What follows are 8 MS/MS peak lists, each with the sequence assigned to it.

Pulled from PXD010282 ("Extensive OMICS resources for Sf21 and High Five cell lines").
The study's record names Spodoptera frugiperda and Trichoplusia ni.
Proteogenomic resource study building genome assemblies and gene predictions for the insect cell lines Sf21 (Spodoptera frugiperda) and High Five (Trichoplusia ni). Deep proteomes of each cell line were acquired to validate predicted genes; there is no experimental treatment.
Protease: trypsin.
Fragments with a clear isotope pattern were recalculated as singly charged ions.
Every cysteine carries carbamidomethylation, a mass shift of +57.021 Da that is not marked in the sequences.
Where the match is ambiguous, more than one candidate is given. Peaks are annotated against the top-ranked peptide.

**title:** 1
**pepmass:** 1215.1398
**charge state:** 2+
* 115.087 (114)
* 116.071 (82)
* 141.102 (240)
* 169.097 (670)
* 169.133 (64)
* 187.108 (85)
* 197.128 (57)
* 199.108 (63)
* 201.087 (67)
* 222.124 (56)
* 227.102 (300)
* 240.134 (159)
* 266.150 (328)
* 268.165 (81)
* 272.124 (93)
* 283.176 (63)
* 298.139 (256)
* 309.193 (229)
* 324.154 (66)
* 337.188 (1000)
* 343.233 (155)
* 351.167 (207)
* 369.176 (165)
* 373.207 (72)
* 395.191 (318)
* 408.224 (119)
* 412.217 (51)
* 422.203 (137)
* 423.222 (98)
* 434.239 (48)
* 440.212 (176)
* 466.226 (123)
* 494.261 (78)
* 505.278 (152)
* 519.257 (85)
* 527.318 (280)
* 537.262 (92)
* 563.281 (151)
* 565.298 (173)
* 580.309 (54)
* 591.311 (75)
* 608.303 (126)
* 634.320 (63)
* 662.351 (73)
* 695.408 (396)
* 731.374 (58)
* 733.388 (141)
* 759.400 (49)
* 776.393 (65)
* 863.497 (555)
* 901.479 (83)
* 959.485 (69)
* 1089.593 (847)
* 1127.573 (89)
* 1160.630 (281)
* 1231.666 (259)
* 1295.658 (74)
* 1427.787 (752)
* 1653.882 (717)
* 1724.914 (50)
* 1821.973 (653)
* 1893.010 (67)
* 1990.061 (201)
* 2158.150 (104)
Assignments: y3 = 343.23, y5 = 527.32, y7 = 695.41, y9 = 863.50, y11 = 1089.59, y12 = 1160.63, y13 = 1231.67, y15 = 1427.79, y17 = 1653.88, y18 = 1724.91, y19 = 1821.97, y20 = 1893.01, y21 = 1990.06, y23 = 2158.15, b2 = 201.09, b3 = 272.12, b4 = 369.18, b5 = 440.21, b6 = 537.26, b7 = 608.30, b9 = 776.39, b4-H2O = 351.17, b5-H2O = 422.20, b6-H2O = 519.26, a5 = 412.22, a7 = 580.31, int. AP-CO = 141.10, int. AP = 169.10, int. PV-CO = 169.13, int. PV = 197.13, int. PE-CO = 199.11, int. PE = 227.10, int. AAP = 240.13, int. PAP = 266.15, int. PVA = 268.17, int. APE = 298.14, int. PEP = 324.15, int. APAP = 337.19, int. PAPE = 395.19, int. PEPV = 423.22, int. PAPAP = 434.24, int. PEPVA = 494.26, int. PAPAPA = 505.28, int. PAPAPE = 563.28, int. PEPVAA = 565.30, int. PAPEPV = 591.31
Peptide call: EAAPAPAPAPEPVAAPEPAPAPSPVK, 99%
Monoisotopic mass: 2428.2638 Da

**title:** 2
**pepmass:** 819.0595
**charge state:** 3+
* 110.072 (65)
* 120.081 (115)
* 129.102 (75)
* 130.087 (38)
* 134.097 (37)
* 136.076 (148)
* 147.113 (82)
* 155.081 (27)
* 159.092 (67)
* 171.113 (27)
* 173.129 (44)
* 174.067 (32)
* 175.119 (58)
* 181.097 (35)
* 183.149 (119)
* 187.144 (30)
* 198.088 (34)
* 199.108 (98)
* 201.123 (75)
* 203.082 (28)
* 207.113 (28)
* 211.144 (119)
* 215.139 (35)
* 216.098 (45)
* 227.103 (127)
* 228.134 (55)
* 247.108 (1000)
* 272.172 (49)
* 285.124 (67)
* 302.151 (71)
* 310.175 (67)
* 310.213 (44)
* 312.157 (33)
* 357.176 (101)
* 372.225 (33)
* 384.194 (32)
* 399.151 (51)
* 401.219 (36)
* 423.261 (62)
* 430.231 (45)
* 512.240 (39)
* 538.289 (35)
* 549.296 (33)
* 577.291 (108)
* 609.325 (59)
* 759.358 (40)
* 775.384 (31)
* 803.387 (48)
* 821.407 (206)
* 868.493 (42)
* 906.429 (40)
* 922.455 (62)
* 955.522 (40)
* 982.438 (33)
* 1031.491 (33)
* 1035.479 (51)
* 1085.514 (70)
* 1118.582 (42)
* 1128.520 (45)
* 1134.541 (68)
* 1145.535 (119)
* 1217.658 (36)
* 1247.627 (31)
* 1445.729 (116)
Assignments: y1 = 147.11, y2 = 310.18, y3 = 423.26, b2 = 155.08, b5 = 577.29, b7 = 803.39, b9 = 1031.49, b10 = 1145.54, y1-H2O = 129.10, y1-NH3 = 130.09, b10-NH3 = 1128.52, a5 = 549.30, a7 = 775.38, Imm-H = 110.07, Imm-Y = 136.08, Imm-W = 159.09
Peptide call: GPWVHPEIDNPEYTPDANLYK, 90%
Monoisotopic mass: 2454.1492 Da

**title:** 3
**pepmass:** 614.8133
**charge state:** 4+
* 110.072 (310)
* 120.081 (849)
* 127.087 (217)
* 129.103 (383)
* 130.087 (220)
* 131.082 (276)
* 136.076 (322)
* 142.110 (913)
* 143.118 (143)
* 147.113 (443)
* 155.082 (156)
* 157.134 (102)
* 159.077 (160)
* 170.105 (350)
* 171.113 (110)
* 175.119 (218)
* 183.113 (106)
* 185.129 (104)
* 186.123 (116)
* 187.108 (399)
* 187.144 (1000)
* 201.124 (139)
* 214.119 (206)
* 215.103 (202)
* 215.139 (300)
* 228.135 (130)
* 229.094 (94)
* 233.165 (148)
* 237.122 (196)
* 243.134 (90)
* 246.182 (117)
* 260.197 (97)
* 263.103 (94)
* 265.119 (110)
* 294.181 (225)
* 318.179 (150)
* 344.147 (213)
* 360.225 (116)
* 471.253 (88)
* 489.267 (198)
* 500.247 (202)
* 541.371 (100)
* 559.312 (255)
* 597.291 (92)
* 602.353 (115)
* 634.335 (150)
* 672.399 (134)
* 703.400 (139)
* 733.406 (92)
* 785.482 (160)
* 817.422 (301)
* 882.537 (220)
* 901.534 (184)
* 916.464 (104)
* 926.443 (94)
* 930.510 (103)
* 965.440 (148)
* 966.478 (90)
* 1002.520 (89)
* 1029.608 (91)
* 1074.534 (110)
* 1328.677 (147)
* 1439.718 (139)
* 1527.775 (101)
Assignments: y1 = 147.11, y2 = 294.18, y7 = 817.42, y8 = 930.51, y12 = 1328.68, y14 = 1527.78, b2 = 159.08, b5 = 500.25, y1-H2O = 129.10, y1-NH3 = 130.09, y13-NH3 = 1439.72, a2 = 131.08, Imm-H = 110.07, Imm-F = 120.08
Peptide call: SALNNLQSTAQGFGHISAEHVFK, 90%
Monoisotopic mass: 2455.2244 Da

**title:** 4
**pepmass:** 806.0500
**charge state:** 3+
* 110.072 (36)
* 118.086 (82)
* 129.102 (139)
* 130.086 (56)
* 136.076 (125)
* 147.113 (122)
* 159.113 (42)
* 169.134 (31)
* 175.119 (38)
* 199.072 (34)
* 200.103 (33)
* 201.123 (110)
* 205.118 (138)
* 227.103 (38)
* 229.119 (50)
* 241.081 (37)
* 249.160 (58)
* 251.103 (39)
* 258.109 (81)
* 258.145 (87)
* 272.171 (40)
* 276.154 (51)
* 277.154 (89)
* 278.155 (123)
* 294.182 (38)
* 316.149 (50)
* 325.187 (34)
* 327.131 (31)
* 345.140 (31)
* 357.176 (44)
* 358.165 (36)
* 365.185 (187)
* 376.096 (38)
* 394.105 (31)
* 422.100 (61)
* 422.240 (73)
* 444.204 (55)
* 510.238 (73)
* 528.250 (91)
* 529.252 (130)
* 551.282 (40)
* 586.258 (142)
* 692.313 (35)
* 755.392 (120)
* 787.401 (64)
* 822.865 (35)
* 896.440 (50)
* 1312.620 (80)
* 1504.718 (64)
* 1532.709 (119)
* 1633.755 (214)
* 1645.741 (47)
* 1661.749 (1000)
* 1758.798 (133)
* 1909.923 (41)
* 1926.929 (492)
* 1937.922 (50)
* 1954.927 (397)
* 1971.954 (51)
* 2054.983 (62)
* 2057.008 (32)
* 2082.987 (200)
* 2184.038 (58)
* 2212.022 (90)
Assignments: y1 = 118.09, y2 = 205.12, y7 = 755.39, b6 = 586.26, b12 = 1312.62, b14 = 1532.71, b15 = 1661.75, b16 = 1758.80, b18 = 1954.93, b19 = 2082.99, b20 = 2212.02, y3-H2O = 316.15, y4-H2O = 444.20, b15-NH3²⁺ = 822.87, a14 = 1504.72, a15 = 1633.76, a18 = 1926.93, a19 = 2054.98, a20 = 2184.04, int. PE = 227.10, int. QE = 258.11, int. PPV = 294.18, int. PVQ = 325.19, int. QES-H2O = 327.13, int. QES = 345.14, int. VQE = 357.18, int. PPVQ = 422.24, int. PPVQE = 551.28, Imm-Y = 136.08
Peptide call: RGEAGDKSERPEGYEPPVQESV, 90%
Monoisotopic mass: 2415.1302 Da

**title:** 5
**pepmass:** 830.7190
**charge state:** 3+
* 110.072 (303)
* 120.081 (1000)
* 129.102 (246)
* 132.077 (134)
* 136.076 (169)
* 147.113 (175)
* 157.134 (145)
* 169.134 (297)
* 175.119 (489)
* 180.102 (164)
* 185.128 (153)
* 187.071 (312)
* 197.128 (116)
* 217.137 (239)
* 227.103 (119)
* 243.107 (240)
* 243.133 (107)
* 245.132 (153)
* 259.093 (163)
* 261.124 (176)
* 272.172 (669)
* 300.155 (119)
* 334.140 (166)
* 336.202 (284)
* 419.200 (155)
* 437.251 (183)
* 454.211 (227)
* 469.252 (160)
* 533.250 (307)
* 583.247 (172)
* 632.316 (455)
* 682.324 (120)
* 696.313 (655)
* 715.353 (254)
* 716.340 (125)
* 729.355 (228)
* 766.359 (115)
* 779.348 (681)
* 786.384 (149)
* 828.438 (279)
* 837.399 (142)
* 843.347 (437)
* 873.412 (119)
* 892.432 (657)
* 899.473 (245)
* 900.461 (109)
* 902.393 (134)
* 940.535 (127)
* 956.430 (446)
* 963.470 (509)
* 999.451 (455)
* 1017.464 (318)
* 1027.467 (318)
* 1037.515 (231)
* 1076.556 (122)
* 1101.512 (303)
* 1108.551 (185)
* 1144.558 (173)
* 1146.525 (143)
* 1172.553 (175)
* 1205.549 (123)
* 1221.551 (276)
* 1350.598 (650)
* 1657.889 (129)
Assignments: y1 = 175.12, y2 = 272.17, y4 = 533.25, y5 = 696.31, y6 = 843.35, y7 = 956.43, y8 = 1027.47, b3 = 336.20, b4 = 437.25, b6 = 729.36, b7 = 786.38, b8 = 873.41, b10 = 1017.46, b12 = 1221.55, b13 = 1350.60, y4-CH4SO = 469.25, y5-CH4SO = 632.32, y6-CH4SO = 779.35, y7-CH4SO = 892.43, y8-CH4SO = 963.47, y9-CH4SO = 1076.56, b10-H2O = 999.45, int. LA-CO = 157.13, int. LA = 185.13, int. EG = 187.07, int. EL = 243.13, int. LM(ox) = 261.12, int. GEL = 300.16, int. FGE = 334.14, Imm-H = 110.07, Imm-F = 120.08, Imm-Y = 136.08
Peptide call: VVHTYEGSGSFGELALM(ox)YNM(ox)PR, 99%
Monoisotopic mass: 2489.1355 Da

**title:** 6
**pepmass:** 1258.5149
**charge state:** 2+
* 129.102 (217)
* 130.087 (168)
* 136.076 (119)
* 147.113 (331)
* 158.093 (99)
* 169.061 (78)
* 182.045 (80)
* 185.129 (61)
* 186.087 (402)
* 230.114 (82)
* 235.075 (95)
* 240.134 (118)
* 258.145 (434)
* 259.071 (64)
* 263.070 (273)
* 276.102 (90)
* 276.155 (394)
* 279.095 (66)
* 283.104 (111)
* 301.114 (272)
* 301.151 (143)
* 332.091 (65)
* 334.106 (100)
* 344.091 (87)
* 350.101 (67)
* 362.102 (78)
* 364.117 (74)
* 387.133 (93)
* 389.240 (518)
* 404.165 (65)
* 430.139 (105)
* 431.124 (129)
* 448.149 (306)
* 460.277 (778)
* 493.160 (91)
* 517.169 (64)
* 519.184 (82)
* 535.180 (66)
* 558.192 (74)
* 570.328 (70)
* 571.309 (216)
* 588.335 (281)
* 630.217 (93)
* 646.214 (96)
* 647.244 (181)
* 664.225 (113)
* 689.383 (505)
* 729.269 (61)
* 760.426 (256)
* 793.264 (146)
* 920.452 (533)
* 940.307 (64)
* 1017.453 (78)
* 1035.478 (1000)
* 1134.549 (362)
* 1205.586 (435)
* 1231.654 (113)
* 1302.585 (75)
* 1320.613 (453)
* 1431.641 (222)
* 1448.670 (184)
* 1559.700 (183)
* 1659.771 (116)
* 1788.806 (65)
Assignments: y1 = 147.11, y2 = 276.16, y3 = 389.24, y4 = 460.28, y5 = 588.34, y6 = 689.38, y7 = 760.43, y8 = 920.45, y9 = 1035.48, y10 = 1134.55, y11 = 1205.59, y12 = 1320.61, y13 = 1448.67, b2 = 186.09, b3 = 301.11, b4 = 448.15, b5 = 535.18, b6 = 664.23, b7 = 793.26, b8 = 940.31, y1-H2O = 129.10, y1-NH3 = 130.09, y2-H2O = 258.15, y5-H2O = 570.33, y5-NH3 = 571.31, y13-NH3 = 1431.64, y14-NH3 = 1559.70, y15-CH4SO = 1659.77, y16-CH4SO = 1788.81, b2-NH3 = 169.06, b3-H2O = 283.10, b4-H2O = 430.14, b4-NH3 = 431.12, b5-H2O = 517.17, b6-H2O = 646.21, b7-CH4SO = 729.27, a2 = 158.09, int. AL = 185.13, int. TQ = 230.11, int. M(ox)S = 235.08, int. DM(ox) = 263.07, int. M(ox)Q = 276.10, int. ATQ = 301.15, int. DM(ox)S-H2O = 332.09, int. ADM(ox) = 334.11, int. DM(ox)S = 350.10, int. M(ox)SE = 364.12, int. M(ox)SEE = 493.16, int. M(ox)QQD = 519.18
Peptide call: NADM(ox)SEEM(ox)QQDAVDCATQALEK, 99%
Monoisotopic mass: 2515.0149 Da

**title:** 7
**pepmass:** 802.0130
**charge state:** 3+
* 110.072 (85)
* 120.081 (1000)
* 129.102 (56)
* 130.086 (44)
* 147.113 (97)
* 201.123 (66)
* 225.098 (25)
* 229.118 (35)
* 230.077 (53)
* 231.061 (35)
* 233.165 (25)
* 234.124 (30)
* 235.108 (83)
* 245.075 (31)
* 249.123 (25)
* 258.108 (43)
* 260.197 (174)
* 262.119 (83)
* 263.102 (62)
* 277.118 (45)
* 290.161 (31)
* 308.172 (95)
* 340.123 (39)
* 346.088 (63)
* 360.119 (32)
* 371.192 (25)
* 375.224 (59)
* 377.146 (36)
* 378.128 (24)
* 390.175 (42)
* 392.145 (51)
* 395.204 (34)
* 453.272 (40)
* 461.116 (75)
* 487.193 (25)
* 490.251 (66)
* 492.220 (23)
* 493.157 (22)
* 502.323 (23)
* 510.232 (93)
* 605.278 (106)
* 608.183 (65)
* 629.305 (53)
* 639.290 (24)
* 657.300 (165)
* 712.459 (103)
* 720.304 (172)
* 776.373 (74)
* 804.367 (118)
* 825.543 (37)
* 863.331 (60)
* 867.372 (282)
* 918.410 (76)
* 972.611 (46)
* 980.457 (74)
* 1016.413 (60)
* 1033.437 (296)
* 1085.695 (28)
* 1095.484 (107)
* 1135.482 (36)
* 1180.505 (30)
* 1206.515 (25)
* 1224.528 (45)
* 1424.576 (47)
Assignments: y1 = 147.11, y2 = 260.20, y3 = 375.22, y4 = 490.25, y5 = 605.28, y6 = 720.30, y7 = 867.37, y8 = 980.46, y9 = 1095.48, y10 = 1224.53, b3 = 308.17, b4 = 395.20, b5 = 510.23, b6 = 657.30, b7 = 804.37, b8 = 918.41, b9 = 1033.44, b10 = 1180.51, b12 = 1424.58, y1-H2O = 129.10, y1-NH3 = 130.09, y10-H2O = 1206.52, b3-H2O = 290.16, b5-H2O = 492.22, b6-H2O = 639.29, b9-NH3 = 1016.41, a6 = 629.31, a7 = 776.37, int. DL-CO = 201.12, int. HS = 225.10, int. DL = 229.12, int. ND = 230.08, int. DD = 231.06, int. FN-CO = 234.12, int. DF-CO = 235.11, int. ED = 245.08, int. FE-CO = 249.12, int. FN = 262.12, int. DF = 263.10, int. FE = 277.12, int. HSD = 340.12, int. DDD = 346.09, int. FND = 377.15, int. FDD = 378.13, int. DFE = 392.15, int. DDDD = 461.12, int. HSDF = 487.19, int. FDDD = 493.16, Imm-H = 110.07, Imm-F = 120.08
Peptide call: AVHSDFFNDFEDLFDDDDLK, 99%
Monoisotopic mass: 2403.0179 Da

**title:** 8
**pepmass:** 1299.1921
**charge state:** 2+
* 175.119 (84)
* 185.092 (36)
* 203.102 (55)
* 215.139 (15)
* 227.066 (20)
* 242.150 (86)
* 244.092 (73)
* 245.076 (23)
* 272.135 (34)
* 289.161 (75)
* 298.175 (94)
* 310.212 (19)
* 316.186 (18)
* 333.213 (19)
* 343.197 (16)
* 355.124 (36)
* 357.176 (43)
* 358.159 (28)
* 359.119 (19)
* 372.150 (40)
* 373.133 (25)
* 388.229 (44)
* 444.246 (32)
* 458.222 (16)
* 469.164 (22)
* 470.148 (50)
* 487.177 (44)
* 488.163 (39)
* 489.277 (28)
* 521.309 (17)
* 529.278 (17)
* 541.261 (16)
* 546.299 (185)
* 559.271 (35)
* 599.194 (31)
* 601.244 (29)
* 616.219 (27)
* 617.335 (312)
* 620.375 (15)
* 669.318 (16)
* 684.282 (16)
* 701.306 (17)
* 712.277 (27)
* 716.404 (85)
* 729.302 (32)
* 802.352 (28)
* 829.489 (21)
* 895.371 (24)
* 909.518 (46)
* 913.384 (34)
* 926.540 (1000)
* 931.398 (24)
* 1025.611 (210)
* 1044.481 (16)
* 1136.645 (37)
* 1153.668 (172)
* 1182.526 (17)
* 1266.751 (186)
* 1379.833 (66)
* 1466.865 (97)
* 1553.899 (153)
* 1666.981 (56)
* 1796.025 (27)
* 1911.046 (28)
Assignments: y1 = 175.12, y2 = 289.16, y3 = 388.23, y4 = 489.28, y5 = 546.30, y6 = 617.34, y7 = 716.40, y8 = 829.49, y9 = 926.54, y10 = 1025.61, y11 = 1153.67, y12 = 1266.75, y13 = 1379.83, y14 = 1466.87, y15 = 1553.90, y16 = 1666.98, y17 = 1796.03, y18 = 1911.05, b2 = 203.10, b3 = 316.19, b4 = 444.25, b5 = 559.27, b7 = 802.35, b8 = 931.40, b9 = 1044.48, y2-NH3 = 272.14, y9-NH3 = 909.52, y11-NH3 = 1136.65, b2-H2O = 185.09, b3-H2O = 298.18, b5-H2O = 541.26, b6-H2O = 669.32, b8-H2O = 913.38, int. TI = 215.14, int. DE-H2O = 227.07, int. IQ = 242.15, int. QD = 244.09, int. DE = 245.08, int. VPL = 310.21, int. TIQ = 343.20, int. QDE-H2O = 355.12, int. IQD = 357.18, int. DEL = 358.16, int. DQD = 359.12, int. QDQ = 372.15, int. QDE = 373.13, int. TIQD = 458.22, int. QDQD = 487.18, int. DQDE = 488.16
Peptide call: TTIQDQDELSSLLQVPLVAGTVNR, 99%
Monoisotopic mass: 2596.3708 Da